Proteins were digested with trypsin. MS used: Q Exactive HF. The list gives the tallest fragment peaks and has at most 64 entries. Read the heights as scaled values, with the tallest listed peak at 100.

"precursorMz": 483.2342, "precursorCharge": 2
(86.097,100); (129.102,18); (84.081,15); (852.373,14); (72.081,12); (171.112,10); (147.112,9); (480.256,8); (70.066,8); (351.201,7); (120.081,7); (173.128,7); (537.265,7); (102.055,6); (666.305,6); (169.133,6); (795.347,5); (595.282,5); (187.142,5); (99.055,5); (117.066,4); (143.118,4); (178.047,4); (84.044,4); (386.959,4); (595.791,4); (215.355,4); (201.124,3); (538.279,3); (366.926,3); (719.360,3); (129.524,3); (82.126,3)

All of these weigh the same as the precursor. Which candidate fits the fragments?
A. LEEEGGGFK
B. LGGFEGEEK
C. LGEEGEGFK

C
Matched b and y ion counts: 3 for A, 4 for B and 7 for C.

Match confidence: high, 99%
Peak identities: 147.112 y1 | 351.201 y3 | 537.265 y5 | 666.305 y6 | 795.347 y7 | 852.373 y8 | 171.112 b2 | 129.102 y1-H2O | 143.118 a2 | 84.044 imm E-H2O | 84.081 imm K-NH3 | 86.097 imm L/I | 102.055 imm E | 120.081 imm F